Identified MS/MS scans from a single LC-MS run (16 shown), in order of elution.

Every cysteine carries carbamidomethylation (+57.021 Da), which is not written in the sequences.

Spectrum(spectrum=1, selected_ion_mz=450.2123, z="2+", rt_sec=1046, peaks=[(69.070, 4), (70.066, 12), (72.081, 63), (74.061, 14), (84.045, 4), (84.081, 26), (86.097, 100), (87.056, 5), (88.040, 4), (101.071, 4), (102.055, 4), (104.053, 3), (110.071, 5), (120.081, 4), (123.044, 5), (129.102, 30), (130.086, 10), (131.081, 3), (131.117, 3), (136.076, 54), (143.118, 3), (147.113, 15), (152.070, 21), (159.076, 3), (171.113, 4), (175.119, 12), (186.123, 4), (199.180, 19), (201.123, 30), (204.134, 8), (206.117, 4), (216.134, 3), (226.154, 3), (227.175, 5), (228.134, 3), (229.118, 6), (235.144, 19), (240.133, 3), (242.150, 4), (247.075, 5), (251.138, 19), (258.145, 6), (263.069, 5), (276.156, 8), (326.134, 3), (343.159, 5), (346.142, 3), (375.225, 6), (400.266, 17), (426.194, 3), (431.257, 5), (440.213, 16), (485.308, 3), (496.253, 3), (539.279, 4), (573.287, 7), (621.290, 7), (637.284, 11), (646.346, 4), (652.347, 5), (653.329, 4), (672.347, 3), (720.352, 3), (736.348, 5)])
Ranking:
  YVDM(ox)VEK | 0.99
Measured neutral mass: 898.410 Da
Explained peaks:
m/z 147.113: y1
m/z 276.156: y2
m/z 375.225: y3
m/z 637.284: y5
m/z 736.348: y6
m/z 129.102: y1-H2O
m/z 130.086: y1-NH3
m/z 258.145: y2-H2O
m/z 573.287: y5-CH4SO
m/z 235.144: a2
m/z 72.081: Imm-V
m/z 84.045: Imm-E-H2O
m/z 84.081: Imm-K-NH3
m/z 88.040: Imm-D
m/z 102.055: Imm-E
m/z 104.053: Imm-M
m/z 136.076: Imm-Y

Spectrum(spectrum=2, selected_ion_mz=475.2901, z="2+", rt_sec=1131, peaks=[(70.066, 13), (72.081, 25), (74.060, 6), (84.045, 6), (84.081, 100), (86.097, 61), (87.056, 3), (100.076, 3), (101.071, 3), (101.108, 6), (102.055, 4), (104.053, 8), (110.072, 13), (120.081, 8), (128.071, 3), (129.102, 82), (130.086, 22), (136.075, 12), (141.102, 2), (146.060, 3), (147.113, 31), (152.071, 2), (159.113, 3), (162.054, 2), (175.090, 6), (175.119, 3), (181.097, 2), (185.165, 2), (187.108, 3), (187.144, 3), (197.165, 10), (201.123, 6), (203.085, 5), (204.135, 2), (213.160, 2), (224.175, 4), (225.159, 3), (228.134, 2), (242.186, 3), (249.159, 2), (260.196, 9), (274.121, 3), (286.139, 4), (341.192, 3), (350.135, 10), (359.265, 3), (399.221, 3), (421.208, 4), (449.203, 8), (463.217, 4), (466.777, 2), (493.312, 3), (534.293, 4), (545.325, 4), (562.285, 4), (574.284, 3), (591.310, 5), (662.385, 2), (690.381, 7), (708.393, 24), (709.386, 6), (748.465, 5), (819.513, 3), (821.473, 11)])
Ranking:
  KLYADVIK | 0.99
Measured neutral mass: 948.566 Da
Explained peaks:
m/z 147.113: y1
m/z 260.196: y2
m/z 359.265: y3
m/z 545.325: y5
m/z 708.393: y6
m/z 821.473: y7
m/z 242.186: b2
m/z 591.310: b5
m/z 690.381: b6
m/z 129.102: y1-H2O
m/z 130.086: y1-NH3
m/z 224.175: b2-H2O
m/z 225.159: b2-NH3
m/z 574.284: b5-NH3
m/z 101.108: a1
m/z 662.385: a6
m/z 466.777: parent-NH3++
m/z 286.139: internal-ADV
m/z 350.135: internal-YAD
m/z 399.221: internal-ADVI
m/z 449.203: internal-YADV
m/z 463.217: internal-LYAD
m/z 72.081: Imm-V
m/z 84.081: Imm-K-NH3
m/z 86.097: Imm-L/I
m/z 136.075: Imm-Y

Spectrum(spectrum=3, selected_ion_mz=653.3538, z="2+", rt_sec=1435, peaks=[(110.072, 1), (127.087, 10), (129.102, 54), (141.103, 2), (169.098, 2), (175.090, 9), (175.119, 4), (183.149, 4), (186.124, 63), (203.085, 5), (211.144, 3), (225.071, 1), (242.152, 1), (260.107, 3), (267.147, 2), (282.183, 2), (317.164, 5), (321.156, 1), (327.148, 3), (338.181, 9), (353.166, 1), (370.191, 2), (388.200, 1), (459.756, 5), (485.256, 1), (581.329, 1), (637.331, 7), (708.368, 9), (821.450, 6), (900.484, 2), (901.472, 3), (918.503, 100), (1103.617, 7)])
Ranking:
  AMGKPLAGLEYR | 0.99
Measured neutral mass: 1304.693 Da
Explained peaks:
m/z 175.119: y1
m/z 338.181: y2
m/z 637.331: y5
m/z 708.368: y6
m/z 821.450: y7
m/z 918.503: y8
m/z 459.756: y8++
m/z 1103.617: y10
m/z 203.085: b2
m/z 260.107: b3
m/z 388.200: b4
m/z 485.256: b5
m/z 321.156: y2-NH3
m/z 900.484: y8-H2O
m/z 901.472: y8-NH3
m/z 370.191: b4-H2O
m/z 175.090: a2
m/z 183.149: internal-PL-CO
m/z 186.124: internal-GK
m/z 211.144: internal-PL
m/z 282.183: internal-PLA
m/z 317.164: internal-MGK
m/z 581.329: internal-PLAGLE

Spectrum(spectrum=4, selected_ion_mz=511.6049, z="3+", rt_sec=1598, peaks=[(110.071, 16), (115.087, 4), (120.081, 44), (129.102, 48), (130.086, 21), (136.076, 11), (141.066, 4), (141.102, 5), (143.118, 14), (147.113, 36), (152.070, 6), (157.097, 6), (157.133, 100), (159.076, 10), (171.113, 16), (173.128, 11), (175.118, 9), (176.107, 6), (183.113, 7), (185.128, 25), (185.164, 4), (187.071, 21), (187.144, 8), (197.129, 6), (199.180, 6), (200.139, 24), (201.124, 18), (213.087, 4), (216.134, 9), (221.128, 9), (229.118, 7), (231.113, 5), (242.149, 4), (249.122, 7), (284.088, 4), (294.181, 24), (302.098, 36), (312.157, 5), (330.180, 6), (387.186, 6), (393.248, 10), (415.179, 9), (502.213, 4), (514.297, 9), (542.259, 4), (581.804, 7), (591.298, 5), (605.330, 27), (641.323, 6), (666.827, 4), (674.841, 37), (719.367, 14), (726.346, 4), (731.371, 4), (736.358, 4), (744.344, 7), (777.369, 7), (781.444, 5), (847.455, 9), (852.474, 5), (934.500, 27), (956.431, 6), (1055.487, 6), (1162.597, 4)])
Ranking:
  ALGEDISKNPDVFK | 0.99
Measured neutral mass: 1531.793 Da
Explained peaks:
m/z 147.113: y1
m/z 294.181: y2
m/z 393.248: y3
m/z 197.129: y3++
m/z 605.330: y5
m/z 719.367: y6
m/z 847.455: y7
m/z 934.500: y8
m/z 1162.597: y10
m/z 581.804: y10++
m/z 674.841: y12++
m/z 731.371: y13++
m/z 185.128: b2
m/z 242.149: b3
m/z 129.102: y1-H2O
m/z 130.086: y1-NH3
m/z 157.133: a2
m/z 143.118: internal-LG-CO
m/z 159.076: internal-GE-CO
m/z 171.113: internal-LG
m/z 173.128: internal-IS-CO
m/z 183.113: internal-IS-H2O
m/z 187.071: internal-GE
m/z 201.124: internal-IS
m/z 213.087: internal-PD
m/z 216.134: internal-SK
m/z 229.118: internal-DI
m/z 284.088: internal-GED-H2O
m/z 302.098: internal-GED
m/z 312.157: internal-PDV
m/z 330.180: internal-SKN
m/z 415.179: internal-LGED
m/z 120.081: Imm-F

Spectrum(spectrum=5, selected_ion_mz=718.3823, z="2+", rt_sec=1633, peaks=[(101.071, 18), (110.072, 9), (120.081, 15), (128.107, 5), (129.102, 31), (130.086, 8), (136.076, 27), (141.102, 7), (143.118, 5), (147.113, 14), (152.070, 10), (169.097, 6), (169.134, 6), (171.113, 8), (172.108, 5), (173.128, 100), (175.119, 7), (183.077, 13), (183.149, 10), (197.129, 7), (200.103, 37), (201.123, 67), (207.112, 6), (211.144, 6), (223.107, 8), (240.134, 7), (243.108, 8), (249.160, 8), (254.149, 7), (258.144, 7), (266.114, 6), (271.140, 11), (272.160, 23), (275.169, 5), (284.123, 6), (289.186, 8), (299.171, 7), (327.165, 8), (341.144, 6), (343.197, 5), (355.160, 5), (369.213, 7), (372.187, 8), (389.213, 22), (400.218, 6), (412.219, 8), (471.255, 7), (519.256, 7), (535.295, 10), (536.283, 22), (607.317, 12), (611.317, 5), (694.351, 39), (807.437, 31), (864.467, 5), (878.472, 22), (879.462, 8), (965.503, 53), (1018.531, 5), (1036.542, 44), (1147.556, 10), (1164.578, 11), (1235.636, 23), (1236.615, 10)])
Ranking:
  TVAQASALSAFNQK | 0.99
Measured neutral mass: 1434.750 Da
Explained peaks:
m/z 147.113: y1
m/z 275.169: y2
m/z 389.213: y3
m/z 536.283: y4
m/z 607.317: y5
m/z 694.351: y6
m/z 807.437: y7
m/z 878.472: y8
m/z 965.503: y9
m/z 1036.542: y10
m/z 1235.636: y12
m/z 201.123: b2
m/z 272.160: b3
m/z 400.218: b4
m/z 471.255: b5
m/z 129.102: y1-H2O
m/z 130.086: y1-NH3
m/z 258.144: y2-NH3
m/z 372.187: y3-NH3
m/z 519.256: y4-NH3
m/z 1018.531: y10-H2O
m/z 254.149: b3-H2O
m/z 611.317: b7-H2O
m/z 173.128: a2
m/z 143.118: internal-VA-CO
m/z 171.113: internal-VA
m/z 172.108: internal-AQ-CO
m/z 200.103: internal-AQ
m/z 243.108: internal-NQ
m/z 271.140: internal-AQA
m/z 299.171: internal-VAQ
m/z 343.197: internal-ASAL
m/z 101.071: Imm-Q
m/z 120.081: Imm-F

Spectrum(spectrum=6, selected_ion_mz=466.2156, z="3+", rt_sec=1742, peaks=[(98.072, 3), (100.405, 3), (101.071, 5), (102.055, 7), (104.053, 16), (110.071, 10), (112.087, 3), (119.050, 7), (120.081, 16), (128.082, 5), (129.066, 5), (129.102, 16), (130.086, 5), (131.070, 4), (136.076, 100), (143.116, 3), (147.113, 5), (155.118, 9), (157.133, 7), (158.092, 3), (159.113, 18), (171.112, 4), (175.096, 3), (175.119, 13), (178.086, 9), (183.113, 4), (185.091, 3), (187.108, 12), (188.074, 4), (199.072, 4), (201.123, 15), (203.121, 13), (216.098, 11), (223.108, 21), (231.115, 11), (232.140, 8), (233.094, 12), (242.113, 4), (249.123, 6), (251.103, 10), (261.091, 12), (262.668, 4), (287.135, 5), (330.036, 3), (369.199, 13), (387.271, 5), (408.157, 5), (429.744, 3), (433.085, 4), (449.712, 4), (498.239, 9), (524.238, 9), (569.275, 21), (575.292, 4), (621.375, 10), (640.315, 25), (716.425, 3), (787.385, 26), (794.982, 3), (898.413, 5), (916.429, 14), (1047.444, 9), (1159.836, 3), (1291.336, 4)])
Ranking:
  YSVMEFAAEHGR | 0.99
Measured neutral mass: 1395.625 Da
Explained peaks:
m/z 175.119: y1
m/z 232.140: y2
m/z 369.199: y3
m/z 498.239: y4
m/z 569.275: y5
m/z 640.315: y6
m/z 787.385: y7
m/z 916.429: y8
m/z 524.238: y9++
m/z 251.103: b2
m/z 158.092: y1-NH3
m/z 898.413: y8-H2O
m/z 449.712: y8-H2O++
m/z 233.094: b2-H2O
m/z 223.108: a2
m/z 159.113: internal-SV-CO
m/z 187.108: internal-SV
m/z 203.121: internal-VM-CO
m/z 231.115: internal-VM
m/z 261.091: internal-ME
m/z 408.157: internal-MEF
m/z 102.055: Imm-E
m/z 104.053: Imm-M
m/z 110.071: Imm-H
m/z 112.087: Imm-R-NH3
m/z 120.081: Imm-F
m/z 136.076: Imm-Y

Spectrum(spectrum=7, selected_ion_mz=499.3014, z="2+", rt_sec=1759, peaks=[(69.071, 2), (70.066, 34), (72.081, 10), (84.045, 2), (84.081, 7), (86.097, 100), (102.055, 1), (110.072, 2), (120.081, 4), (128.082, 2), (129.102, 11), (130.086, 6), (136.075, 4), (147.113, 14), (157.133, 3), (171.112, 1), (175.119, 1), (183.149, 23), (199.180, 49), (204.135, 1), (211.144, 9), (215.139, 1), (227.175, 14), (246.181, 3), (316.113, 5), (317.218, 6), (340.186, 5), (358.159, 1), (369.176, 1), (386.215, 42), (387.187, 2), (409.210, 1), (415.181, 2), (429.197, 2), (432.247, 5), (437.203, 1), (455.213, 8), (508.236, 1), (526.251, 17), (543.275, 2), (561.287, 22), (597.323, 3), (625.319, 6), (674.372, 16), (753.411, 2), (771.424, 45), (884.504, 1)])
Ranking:
  ILPIEDAVK | 0.99
Measured neutral mass: 996.588 Da
Explained peaks:
m/z 147.113: y1
m/z 246.181: y2
m/z 317.218: y3
m/z 432.247: y4
m/z 561.287: y5
m/z 674.372: y6
m/z 771.424: y7
m/z 386.215: y7++
m/z 884.504: y8
m/z 227.175: b2
m/z 129.102: y1-H2O
m/z 130.086: y1-NH3
m/z 543.275: y5-H2O
m/z 753.411: y7-H2O
m/z 199.180: a2
m/z 171.112: internal-AV
m/z 183.149: internal-LP-CO
m/z 211.144: internal-LP
m/z 316.113: internal-EDA
m/z 340.186: internal-PIE
m/z 358.159: internal-IED
m/z 415.181: internal-EDAV
m/z 429.197: internal-IEDA
m/z 455.213: internal-PIED
m/z 526.251: internal-PIEDA
m/z 625.319: internal-PIEDAV
m/z 70.066: Imm-P
m/z 72.081: Imm-V
m/z 84.045: Imm-E-H2O
m/z 84.081: Imm-K-NH3
m/z 86.097: Imm-L/I
m/z 102.055: Imm-E

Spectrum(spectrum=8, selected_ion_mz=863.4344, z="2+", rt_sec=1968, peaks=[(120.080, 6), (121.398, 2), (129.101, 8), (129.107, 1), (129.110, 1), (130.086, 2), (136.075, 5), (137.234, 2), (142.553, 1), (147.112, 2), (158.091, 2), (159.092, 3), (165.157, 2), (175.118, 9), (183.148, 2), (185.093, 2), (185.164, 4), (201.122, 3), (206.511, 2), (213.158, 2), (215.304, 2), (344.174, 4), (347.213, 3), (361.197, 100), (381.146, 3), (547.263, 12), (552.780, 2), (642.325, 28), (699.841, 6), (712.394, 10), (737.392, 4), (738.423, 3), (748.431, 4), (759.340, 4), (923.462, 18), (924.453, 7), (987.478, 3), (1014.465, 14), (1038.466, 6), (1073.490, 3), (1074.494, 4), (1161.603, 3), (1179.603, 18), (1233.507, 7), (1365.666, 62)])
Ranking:
  VLDDLRPSAPDADWR | 0.99
Measured neutral mass: 1724.854 Da
Explained peaks:
m/z 175.118: y1
m/z 361.197: y2
m/z 547.263: y4
m/z 759.340: y6
m/z 1014.465: y9
m/z 642.325: y11++
m/z 699.841: y12++
m/z 213.158: b2
m/z 712.394: b6
m/z 1179.603: b11
m/z 1365.666: b13
m/z 158.091: y1-NH3
m/z 344.174: y2-NH3
m/z 1161.603: b11-H2O
m/z 185.164: a2
m/z 185.093: internal-PS
m/z 159.092: Imm-W

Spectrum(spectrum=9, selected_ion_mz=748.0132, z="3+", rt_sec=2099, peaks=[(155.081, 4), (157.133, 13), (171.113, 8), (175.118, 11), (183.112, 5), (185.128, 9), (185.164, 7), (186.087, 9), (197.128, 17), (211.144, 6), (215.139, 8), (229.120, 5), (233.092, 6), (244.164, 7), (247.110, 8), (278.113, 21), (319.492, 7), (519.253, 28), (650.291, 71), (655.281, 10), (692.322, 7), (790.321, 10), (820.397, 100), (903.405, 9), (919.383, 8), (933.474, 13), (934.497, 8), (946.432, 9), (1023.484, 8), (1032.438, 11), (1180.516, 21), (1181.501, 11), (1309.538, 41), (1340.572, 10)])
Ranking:
  YNLTRQECDEIAVMSQER | 0.90
Measured neutral mass: 2241.018 Da
Explained peaks:
m/z 175.118: y1
m/z 519.253: y4
m/z 650.291: y5
m/z 820.397: y7
m/z 933.474: y8
m/z 278.113: b2
m/z 1180.516: b9
m/z 1309.538: b10
m/z 655.281: b10++
m/z 157.133: internal-IA-CO
m/z 171.113: internal-AV
m/z 185.128: internal-IA
m/z 197.128: internal-LT-H2O
m/z 215.139: internal-LT

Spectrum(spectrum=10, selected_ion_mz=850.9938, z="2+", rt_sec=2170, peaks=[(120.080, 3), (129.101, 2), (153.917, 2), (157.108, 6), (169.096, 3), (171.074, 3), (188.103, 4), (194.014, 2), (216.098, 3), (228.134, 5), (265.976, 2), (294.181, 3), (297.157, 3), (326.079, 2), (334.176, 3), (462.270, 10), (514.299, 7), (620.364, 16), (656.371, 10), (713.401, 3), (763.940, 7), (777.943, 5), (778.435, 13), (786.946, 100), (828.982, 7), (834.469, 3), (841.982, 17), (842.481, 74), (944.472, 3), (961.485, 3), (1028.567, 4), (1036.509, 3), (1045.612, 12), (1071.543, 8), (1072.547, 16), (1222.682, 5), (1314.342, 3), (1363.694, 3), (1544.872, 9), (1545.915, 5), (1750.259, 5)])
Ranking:
  RGVTLEGISGLRPAFK | 0.90
Measured neutral mass: 1699.973 Da
Explained peaks:
m/z 294.181: y2
m/z 462.270: y4
m/z 1045.612: y10
m/z 1544.872: y15
m/z 656.371: b6
m/z 713.401: b7
m/z 620.364: b12++
m/z 777.943: b15++
m/z 129.101: y1-H2O
m/z 514.299: y10-H2O++
m/z 763.940: y15-H2O++
m/z 1222.682: b12-NH3
m/z 841.982: parent-H2O++
m/z 842.481: parent-NH3++
m/z 169.096: internal-PA
m/z 120.080: Imm-F

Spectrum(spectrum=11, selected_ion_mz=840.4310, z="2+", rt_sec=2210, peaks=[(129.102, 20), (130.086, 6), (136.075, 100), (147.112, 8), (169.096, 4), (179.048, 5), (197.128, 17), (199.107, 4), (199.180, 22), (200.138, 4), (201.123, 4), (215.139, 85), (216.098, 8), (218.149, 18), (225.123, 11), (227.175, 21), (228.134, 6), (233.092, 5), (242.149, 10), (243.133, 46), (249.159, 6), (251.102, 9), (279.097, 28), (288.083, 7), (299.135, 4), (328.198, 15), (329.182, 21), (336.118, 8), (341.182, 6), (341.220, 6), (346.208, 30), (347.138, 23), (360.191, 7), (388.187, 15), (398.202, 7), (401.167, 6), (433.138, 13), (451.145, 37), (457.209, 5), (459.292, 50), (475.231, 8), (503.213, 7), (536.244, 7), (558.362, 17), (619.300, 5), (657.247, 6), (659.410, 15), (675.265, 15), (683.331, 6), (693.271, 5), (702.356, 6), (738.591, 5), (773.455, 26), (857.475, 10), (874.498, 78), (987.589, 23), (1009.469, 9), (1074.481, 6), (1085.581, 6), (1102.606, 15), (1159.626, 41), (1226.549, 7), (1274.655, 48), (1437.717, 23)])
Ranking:
  ELYDGDITNTVIQAK | 0.99
Measured neutral mass: 1678.847 Da
Explained peaks:
m/z 147.112: y1
m/z 218.149: y2
m/z 346.208: y3
m/z 459.292: y4
m/z 558.362: y5
m/z 659.410: y6
m/z 773.455: y7
m/z 874.498: y8
m/z 987.589: y9
m/z 1102.606: y10
m/z 1159.626: y11
m/z 1274.655: y12
m/z 1437.717: y13
m/z 243.133: b2
m/z 693.271: b6
m/z 129.102: y1-H2O
m/z 130.086: y1-NH3
m/z 200.138: y2-H2O
m/z 201.123: y2-NH3
m/z 328.198: y3-H2O
m/z 329.182: y3-NH3
m/z 857.475: y8-NH3
m/z 1085.581: y10-NH3
m/z 225.123: b2-H2O
m/z 388.187: b3-H2O
m/z 503.213: b4-H2O
m/z 675.265: b6-H2O
m/z 215.139: a2
m/z 216.098: internal-TN
m/z 242.149: internal-IQ
m/z 251.102: internal-YD-CO
m/z 279.097: internal-YD
m/z 288.083: internal-DGD
m/z 336.118: internal-YDG
m/z 341.220: internal-VIQ
m/z 401.167: internal-DGDI
m/z 451.145: internal-YDGD
m/z 136.075: Imm-Y

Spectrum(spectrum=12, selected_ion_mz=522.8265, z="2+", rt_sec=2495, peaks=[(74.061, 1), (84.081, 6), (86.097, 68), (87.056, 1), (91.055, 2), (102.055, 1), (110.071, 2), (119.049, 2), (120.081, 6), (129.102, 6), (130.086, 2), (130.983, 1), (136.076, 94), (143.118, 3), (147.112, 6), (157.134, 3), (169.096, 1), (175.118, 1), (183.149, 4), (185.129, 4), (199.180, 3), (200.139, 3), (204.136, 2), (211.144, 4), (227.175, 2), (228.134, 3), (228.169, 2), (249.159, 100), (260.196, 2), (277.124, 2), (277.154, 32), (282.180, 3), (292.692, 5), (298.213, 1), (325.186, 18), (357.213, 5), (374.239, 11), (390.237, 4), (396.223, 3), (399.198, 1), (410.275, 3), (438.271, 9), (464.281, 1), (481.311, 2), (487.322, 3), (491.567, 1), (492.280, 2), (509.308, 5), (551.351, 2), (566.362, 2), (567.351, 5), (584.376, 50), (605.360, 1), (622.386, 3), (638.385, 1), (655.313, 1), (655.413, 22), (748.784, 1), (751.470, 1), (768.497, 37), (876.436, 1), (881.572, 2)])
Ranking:
  YILAPLNLK | 0.99
Measured neutral mass: 1043.638 Da
Explained peaks:
m/z 147.112: y1
m/z 260.196: y2
m/z 374.239: y3
m/z 487.322: y4
m/z 584.376: y5
m/z 292.692: y5++
m/z 655.413: y6
m/z 768.497: y7
m/z 881.572: y8
m/z 277.154: b2
m/z 390.237: b3
m/z 129.102: y1-H2O
m/z 130.086: y1-NH3
m/z 357.213: y3-NH3
m/z 567.351: y5-NH3
m/z 638.385: y6-NH3
m/z 751.470: y7-NH3
m/z 249.159: a2
m/z 157.134: internal-LA-CO
m/z 169.096: internal-AP
m/z 183.149: internal-PL-CO
m/z 185.129: internal-LA
m/z 199.180: internal-IL-CO
m/z 200.139: internal-LN-CO
m/z 211.144: internal-PL
m/z 227.175: internal-IL
m/z 228.134: internal-LN
m/z 282.180: internal-LAP
m/z 298.213: internal-ILA
m/z 325.186: internal-PLN
m/z 396.223: internal-APLN
m/z 438.271: internal-PLNL
m/z 84.081: Imm-K-NH3
m/z 86.097: Imm-L/I
m/z 87.056: Imm-N
m/z 136.076: Imm-Y

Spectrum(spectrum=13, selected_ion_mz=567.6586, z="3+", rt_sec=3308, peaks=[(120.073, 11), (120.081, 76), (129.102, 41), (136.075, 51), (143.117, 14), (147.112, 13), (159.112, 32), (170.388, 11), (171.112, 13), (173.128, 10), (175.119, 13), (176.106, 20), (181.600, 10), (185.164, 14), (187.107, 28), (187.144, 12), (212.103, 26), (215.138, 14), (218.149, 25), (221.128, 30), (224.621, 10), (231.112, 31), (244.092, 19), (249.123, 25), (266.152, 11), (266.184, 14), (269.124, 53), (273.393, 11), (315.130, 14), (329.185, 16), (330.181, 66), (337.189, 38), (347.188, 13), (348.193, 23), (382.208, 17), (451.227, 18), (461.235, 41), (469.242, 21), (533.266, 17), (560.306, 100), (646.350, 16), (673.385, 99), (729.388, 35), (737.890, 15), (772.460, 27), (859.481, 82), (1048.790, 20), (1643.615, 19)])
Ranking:
  FTVIPNGISVIVNEAK | 0.99
Measured neutral mass: 1699.954 Da
Explained peaks:
m/z 147.112: y1
m/z 218.149: y2
m/z 347.188: y3
m/z 461.235: y4
m/z 560.306: y5
m/z 673.385: y6
m/z 772.460: y7
m/z 859.481: y8
m/z 249.123: b2
m/z 348.193: b3
m/z 729.388: b7
m/z 129.102: y1-H2O
m/z 329.185: y3-H2O
m/z 231.112: b2-H2O
m/z 330.181: b3-H2O
m/z 221.128: a2
m/z 143.117: internal-GI-CO
m/z 159.112: internal-SV-CO
m/z 171.112: internal-GI
m/z 187.107: internal-SV
m/z 212.103: internal-PN
m/z 244.092: internal-NE
m/z 269.124: internal-PNG
m/z 315.130: internal-NEA
m/z 382.208: internal-IPNG
m/z 469.242: internal-PNGIS
m/z 120.081: Imm-F

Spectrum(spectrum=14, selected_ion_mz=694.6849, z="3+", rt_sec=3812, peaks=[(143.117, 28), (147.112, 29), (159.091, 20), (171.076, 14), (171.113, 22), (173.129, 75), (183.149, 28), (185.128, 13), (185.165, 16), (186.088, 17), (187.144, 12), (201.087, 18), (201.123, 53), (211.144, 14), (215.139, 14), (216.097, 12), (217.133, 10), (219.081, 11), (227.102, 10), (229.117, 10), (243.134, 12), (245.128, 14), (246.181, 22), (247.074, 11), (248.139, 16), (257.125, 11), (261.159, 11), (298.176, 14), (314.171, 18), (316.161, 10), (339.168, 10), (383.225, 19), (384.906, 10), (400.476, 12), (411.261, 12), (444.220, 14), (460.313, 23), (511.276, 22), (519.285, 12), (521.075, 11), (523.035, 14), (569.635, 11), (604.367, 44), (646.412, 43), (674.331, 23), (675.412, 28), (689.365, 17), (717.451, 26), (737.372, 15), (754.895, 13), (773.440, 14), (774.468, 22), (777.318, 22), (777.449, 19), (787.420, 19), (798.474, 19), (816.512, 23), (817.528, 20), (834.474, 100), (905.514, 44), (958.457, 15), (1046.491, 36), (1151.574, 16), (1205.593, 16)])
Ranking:
  GLVGPFAASMDMAGMSVTLVK | 0.99
Measured neutral mass: 2081.033 Da
Explained peaks:
m/z 147.112: y1
m/z 246.181: y2
m/z 460.313: y4
m/z 646.412: y6
m/z 777.449: y7
m/z 834.474: y8
m/z 905.514: y9
m/z 1151.574: y11
m/z 171.113: b2
m/z 1046.491: b11
m/z 143.117: a2

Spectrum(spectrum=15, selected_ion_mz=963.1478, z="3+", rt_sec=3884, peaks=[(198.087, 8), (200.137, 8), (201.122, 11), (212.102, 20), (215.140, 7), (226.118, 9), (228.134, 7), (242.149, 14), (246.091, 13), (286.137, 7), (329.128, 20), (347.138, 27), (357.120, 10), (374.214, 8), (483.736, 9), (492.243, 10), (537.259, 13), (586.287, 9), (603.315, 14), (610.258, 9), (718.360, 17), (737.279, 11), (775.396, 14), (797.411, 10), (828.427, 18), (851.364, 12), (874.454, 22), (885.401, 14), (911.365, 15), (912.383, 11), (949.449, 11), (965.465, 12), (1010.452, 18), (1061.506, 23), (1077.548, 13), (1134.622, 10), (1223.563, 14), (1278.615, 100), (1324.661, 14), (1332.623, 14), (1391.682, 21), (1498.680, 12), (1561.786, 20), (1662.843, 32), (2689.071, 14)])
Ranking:
  MNTYIPFASTVTAVIPHTDIEYTFR | 0.90
Measured neutral mass: 2886.422 Da
Explained peaks:
m/z 586.287: y4
m/z 828.427: y6
m/z 1278.615: y10
m/z 1391.682: y11
m/z 1561.786: y13
m/z 1662.843: y14
m/z 246.091: b2
m/z 347.138: b3
m/z 329.128: b3-H2O
m/z 492.243: internal-NTYI
m/z 603.315: internal-PFASTV

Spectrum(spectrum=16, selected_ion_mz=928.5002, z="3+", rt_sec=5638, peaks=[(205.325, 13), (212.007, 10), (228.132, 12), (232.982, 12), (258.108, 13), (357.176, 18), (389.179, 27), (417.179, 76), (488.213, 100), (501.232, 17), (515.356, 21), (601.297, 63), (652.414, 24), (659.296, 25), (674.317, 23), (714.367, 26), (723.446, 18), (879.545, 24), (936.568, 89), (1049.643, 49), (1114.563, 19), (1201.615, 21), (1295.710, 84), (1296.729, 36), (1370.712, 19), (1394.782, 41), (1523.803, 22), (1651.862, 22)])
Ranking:
  QTGFALLASGSVQEVMDIGGVAHLAAIK | 0.90
Measured neutral mass: 2782.479 Da
Explained peaks:
m/z 515.356: y5
m/z 652.414: y6
m/z 723.446: y7
m/z 879.545: y9
m/z 936.568: y10
m/z 1049.643: y11
m/z 1295.710: y13
m/z 1394.782: y14
m/z 1523.803: y15
m/z 1651.862: y16
m/z 417.179: b4-NH3
m/z 488.213: b5-NH3
m/z 601.297: b6-NH3
m/z 228.132: internal-VQ
m/z 258.108: internal-QE
m/z 357.176: internal-VQE

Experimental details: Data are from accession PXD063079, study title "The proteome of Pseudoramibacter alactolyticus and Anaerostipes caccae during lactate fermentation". The study covers Anaerostipes caccae and Pseudoramibacter alactolyticus. Recorded for this sample: material: cells; time: mid-exponential phase. Digestion protease: trypsin. Instrument and fragmentation method: Q Exactive, HCD.